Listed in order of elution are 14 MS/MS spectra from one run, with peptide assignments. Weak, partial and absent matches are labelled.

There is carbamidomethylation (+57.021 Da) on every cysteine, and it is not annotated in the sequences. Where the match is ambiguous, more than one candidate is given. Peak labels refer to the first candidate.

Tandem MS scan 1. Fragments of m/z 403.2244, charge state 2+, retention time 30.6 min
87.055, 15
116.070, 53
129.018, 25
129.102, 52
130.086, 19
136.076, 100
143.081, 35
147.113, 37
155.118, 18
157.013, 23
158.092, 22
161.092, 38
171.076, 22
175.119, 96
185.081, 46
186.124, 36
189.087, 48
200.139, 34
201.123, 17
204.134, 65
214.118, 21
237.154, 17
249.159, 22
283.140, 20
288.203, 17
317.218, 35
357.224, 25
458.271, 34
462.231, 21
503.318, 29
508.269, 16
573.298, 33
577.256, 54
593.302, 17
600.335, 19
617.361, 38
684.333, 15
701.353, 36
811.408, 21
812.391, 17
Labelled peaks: [(147.113, "y1 +K"), (204.134, "y2 +G"), (317.218, "y3 +L"), (503.318, "y5 +VS"), (617.361, "y6 +N"), (189.087, "b2 +ST"), (129.102, "y1-H2O"), (130.086, "y1-NH3"), (186.124, "y2-H2O"), (600.335, "y6-NH3"), (171.076, "b2-H2O"), (161.092, "a2"), (87.055, "immonium N")]
Sequence: STNVSLGK
Chance of being right: 0.90
PTMs: none | Explained intensity: 35% | Residues the ladder does not order: S1-T2, V4-S5

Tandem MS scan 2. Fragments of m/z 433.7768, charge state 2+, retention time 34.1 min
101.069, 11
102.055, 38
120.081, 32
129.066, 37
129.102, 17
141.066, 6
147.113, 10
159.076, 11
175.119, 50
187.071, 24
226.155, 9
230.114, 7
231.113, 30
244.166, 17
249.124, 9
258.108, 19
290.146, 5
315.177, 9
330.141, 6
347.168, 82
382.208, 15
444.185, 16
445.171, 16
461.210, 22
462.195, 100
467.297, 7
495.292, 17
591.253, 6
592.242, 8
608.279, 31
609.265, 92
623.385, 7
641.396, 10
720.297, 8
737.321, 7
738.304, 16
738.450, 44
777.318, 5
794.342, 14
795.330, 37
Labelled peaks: [(147.113, "y1 +K"), (244.166, "y2 +P"), (641.396, "y6"), (738.450, "y7 +P"), (226.155, "b2 +KP"), (623.385, "b6"), (129.102, "y1-H2O"), (467.297, "y4-H2O")]
Sequence: KPGVQLPK
Chance of being right: 0.90
PTMs: none | Explained intensity: 13% | Residues the ladder does not order: G3-L6

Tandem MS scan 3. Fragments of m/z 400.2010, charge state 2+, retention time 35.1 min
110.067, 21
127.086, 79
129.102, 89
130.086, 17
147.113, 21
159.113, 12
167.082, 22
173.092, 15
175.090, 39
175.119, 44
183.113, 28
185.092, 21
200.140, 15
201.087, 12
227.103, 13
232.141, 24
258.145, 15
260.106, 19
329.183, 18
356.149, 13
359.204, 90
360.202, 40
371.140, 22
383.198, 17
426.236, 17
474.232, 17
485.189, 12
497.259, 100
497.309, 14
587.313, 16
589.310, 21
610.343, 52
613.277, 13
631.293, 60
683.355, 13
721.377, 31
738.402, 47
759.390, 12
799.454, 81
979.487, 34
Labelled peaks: [(175.119, "y1 +R"), (359.204, "y3 +PS"), (474.232, "y4 +D"), (587.313, "y5 +I"), (185.092, "a2")]
Sequence: DPIDPSR
Chance of being right: 0.75

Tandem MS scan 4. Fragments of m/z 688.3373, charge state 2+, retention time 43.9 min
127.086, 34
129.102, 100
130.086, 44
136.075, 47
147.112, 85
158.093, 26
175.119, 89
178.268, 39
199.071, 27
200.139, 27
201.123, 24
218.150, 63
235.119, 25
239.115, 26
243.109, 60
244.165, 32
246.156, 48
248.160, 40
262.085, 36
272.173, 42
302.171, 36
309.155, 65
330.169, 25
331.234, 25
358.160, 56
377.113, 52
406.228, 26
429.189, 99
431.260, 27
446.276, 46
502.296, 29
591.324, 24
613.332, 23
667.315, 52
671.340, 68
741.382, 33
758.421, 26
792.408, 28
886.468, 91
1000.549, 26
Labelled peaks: none made
Sequence: unidentified
Several fragments fit a peptide of similar m/z: M(ox)NDLEQQANVAK/2 at m/z 688.83, with y1 147.112, y2 218.150, b2 262.085, b3 377.113, y4 431.260, y5 502.296, y7 758.421, y9 1000.549

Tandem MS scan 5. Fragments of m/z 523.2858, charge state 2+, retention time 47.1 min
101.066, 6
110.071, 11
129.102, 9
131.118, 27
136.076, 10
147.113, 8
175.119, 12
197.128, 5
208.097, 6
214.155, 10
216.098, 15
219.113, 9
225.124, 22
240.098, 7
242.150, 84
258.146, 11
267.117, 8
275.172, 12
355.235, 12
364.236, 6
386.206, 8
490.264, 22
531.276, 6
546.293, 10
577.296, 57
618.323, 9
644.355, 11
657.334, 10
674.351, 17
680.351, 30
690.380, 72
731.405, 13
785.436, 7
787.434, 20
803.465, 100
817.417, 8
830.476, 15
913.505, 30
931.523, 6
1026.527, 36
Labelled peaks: [(175.119, "y1 +R"), (618.323, "y5"), (731.405, "y6 +I"), (830.476, "y7 +V"), (216.098, "b2 +SQ")]
Sequence: SQVISNLER
Chance of being right: 0.80
Probably co-isolated: IQILSSQQK/2 at m/z 522.81, with y1 147.113, b2 242.150, y2 275.172, b3 355.235, y4 490.264, y5 577.296, y6 690.380, y7 803.465, y8 931.523

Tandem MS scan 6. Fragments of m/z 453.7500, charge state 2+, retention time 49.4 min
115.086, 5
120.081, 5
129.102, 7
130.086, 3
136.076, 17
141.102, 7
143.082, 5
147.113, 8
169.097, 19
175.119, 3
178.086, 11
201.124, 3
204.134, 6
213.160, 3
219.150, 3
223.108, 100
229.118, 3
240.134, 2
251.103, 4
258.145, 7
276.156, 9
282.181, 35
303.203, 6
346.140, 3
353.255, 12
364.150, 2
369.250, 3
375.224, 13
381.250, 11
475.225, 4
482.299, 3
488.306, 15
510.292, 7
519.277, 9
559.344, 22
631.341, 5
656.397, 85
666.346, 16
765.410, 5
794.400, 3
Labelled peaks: [(147.113, "y1 +K"), (276.156, "y2 +E"), (375.224, "y3 +V"), (488.306, "y4 +L"), (559.344, "y5 +A"), (656.397, "y6 +P"), (251.103, "b2 +SY"), (631.341, "b6"), (129.102, "y1-H2O"), (130.086, "y1-NH3"), (258.145, "y2-H2O"), (223.108, "a2"), (141.102, "internal PA-CO"), (169.097, "internal PA"), (201.124, "internal VE-CO"), (213.160, "internal LV"), (229.118, "internal VE"), (282.181, "internal PAL"), (381.250, "internal PALV"), (510.292, "internal PALVE"), (136.076, "immonium Y")]
Sequence: SYPALVEK
Chance of being right: 0.99
PTMs: none | Explained intensity: 78% | Residues the ladder does not order: S1-Y2

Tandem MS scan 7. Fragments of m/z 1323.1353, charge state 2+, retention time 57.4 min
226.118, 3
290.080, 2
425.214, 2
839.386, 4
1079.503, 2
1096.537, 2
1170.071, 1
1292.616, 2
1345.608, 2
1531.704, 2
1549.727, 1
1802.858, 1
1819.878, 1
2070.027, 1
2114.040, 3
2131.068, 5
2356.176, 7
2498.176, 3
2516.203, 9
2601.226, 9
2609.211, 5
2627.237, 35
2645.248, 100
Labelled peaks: [(425.214, "y3 +YSR"), (839.386, "y7"), (1096.537, "y9 +TR"), (1819.878, "y16"), (2131.068, "y19 +PTI"), (2356.176, "y21 +PQ"), (2516.203, "y22 +C"), (290.080, "b2 +EC"), (1549.727, "b14"), (1345.608, "y11-NH3"), (1802.858, "y16-NH3"), (2114.040, "y19-NH3"), (1170.071, "y21-NH3++"), (2498.176, "y22-H2O"), (1079.503, "b10-H2O"), (1531.704, "b14-H2O"), (2645.248, "precursor")]
Sequence: ECPQPTITGISVHETRPTSEYSR
Chance of being right: 0.90
PTMs: only the fixed ones | Explained intensity: 73% | Residues the ladder does not order: P3-Q4, P5-I7, T8-E14, T15-R16, P17-E20, Y21-R23

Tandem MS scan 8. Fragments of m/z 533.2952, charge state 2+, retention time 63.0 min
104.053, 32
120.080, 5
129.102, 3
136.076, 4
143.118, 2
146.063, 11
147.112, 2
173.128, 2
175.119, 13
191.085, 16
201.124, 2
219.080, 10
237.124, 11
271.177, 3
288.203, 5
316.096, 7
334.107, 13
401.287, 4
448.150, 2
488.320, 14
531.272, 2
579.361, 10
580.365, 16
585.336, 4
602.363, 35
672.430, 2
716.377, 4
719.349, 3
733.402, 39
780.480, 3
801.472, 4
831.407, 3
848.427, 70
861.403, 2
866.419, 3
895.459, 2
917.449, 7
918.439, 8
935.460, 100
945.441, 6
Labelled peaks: [(147.112, "y1 +K"), (672.430, "y6"), (801.472, "y7 +E"), (129.102, "y1-H2O"), (237.124, "a2"), (136.076, "immonium Y")]
Sequence: TYEAEVILK
Chance of being right: 0.60
Probably co-isolated: MSDMNSILR/2 at m/z 533.76, with y1 175.119, b2 219.080, y2 288.203, b3 334.107, y3 401.287, y4 488.320, y5 602.363, y6 733.402, y7 848.427, y8 935.460

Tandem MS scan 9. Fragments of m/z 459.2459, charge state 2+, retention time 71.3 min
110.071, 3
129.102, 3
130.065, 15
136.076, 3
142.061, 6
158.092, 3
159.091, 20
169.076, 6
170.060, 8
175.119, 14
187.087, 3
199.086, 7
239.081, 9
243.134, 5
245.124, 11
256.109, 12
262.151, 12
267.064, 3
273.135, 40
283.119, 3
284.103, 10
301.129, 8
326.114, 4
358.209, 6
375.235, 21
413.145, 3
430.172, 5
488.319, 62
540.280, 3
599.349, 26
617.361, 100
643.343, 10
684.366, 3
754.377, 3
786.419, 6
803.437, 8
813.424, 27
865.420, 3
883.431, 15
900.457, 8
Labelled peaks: [(175.119, "y1 +R"), (262.151, "y2 +S"), (375.235, "y3 +L"), (488.319, "y4 +L"), (617.361, "y5 +E"), (803.437, "y6 +W"), (301.129, "b2 +NW"), (430.172, "b3 +E"), (158.092, "y1-NH3"), (245.124, "y2-NH3"), (358.209, "y3-NH3"), (599.349, "y5-H2O"), (786.419, "y6-NH3"), (283.119, "b2-H2O"), (284.103, "b2-NH3"), (413.145, "b3-NH3"), (273.135, "a2"), (243.134, "internal EL"), (159.091, "immonium W")]
Sequence: NWELLSR
Chance of being right: 0.95
PTMs: none | Explained intensity: 70% | Residues the ladder does not order: none

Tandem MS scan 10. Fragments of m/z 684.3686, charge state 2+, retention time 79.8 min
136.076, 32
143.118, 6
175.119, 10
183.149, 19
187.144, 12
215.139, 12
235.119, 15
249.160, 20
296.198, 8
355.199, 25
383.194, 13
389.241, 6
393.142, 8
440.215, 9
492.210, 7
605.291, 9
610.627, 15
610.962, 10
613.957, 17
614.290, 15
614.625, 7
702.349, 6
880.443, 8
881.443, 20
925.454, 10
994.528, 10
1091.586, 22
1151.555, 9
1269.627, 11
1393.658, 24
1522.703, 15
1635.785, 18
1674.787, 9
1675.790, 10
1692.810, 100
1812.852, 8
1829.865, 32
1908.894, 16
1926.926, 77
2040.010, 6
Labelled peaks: none made
Sequence: unknown

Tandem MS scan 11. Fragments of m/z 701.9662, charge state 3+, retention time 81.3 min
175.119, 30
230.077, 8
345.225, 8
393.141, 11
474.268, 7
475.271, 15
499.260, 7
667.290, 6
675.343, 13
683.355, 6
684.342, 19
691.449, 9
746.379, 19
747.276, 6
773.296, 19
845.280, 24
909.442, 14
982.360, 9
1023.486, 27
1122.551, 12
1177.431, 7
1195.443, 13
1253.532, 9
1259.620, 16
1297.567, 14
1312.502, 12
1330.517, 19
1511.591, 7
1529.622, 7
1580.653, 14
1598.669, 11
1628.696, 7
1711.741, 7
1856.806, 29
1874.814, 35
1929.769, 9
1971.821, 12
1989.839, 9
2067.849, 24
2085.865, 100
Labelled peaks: none made
Sequence: unassigned

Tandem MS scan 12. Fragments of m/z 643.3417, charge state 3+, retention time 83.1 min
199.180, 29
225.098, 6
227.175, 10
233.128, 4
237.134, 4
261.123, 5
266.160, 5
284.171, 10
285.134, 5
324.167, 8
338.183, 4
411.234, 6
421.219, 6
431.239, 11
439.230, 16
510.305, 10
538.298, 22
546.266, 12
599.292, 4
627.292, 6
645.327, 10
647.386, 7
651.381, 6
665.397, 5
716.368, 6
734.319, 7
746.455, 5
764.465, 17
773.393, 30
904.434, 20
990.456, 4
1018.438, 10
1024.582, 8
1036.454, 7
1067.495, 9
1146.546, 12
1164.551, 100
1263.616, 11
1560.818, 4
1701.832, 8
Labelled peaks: none made
Sequence: unassigned

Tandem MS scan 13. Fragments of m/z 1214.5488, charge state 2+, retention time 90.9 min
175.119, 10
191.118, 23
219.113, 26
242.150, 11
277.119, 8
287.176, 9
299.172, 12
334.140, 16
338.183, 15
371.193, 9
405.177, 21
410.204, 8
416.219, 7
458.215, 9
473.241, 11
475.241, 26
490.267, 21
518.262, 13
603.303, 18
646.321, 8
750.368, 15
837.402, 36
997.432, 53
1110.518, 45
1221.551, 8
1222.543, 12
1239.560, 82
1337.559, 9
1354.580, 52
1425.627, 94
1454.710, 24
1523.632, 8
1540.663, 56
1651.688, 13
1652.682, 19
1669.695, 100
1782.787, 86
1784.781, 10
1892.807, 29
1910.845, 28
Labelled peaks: [(175.119, "y1 +R"), (338.183, "y2 +Y"), (475.241, "y3 +H"), (603.303, "y4 +Q"), (750.368, "y5 +F"), (837.402, "y6 +S"), (997.432, "y7 +C"), (1110.518, "y8 +L"), (1239.560, "y9 +E"), (1354.580, "y10 +D"), (1425.627, "y11 +A"), (1540.663, "y12 +D"), (1669.695, "y13 +E"), (1782.787, "y14 +L"), (1910.845, "y15 +Q"), (219.113, "b2 +AF"), (405.177, "b4 +EG"), (518.262, "b5 +L"), (646.321, "b6 +Q"), (458.215, "y3-NH3"), (1221.551, "y9-H2O"), (1222.543, "y9-NH3"), (1337.559, "y10-NH3"), (1523.632, "y12-NH3"), (1651.688, "y13-H2O"), (1652.682, "y13-NH3"), (1892.807, "y15-H2O"), (191.118, "a2"), (490.267, "a5"), (242.150, "internal LQ"), (277.119, "internal FE"), (299.172, "internal GLQ"), (334.140, "internal FEG"), (371.193, "internal QLE")]
Sequence: AFEGLQLEDADELCSFQHYR
Chance of being right: 0.99
PTMs: only the fixed ones | Explained intensity: 94% | Residues the ladder does not order: A1-F2, E3-G4

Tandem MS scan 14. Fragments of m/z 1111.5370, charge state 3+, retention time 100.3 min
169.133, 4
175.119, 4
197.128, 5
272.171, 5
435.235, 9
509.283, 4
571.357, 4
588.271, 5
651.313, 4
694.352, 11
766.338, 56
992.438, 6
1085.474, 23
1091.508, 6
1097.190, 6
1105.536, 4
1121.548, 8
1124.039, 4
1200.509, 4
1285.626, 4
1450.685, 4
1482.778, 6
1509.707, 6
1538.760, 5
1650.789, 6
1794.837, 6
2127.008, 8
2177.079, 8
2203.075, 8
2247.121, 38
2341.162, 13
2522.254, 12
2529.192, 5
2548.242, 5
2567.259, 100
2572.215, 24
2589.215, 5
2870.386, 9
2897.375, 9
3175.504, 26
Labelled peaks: none made
Sequence: no reliable match

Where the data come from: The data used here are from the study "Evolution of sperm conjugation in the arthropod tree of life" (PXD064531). Digestion enzyme: trypsin. Instrument: Orbitrap Fusion Lumos.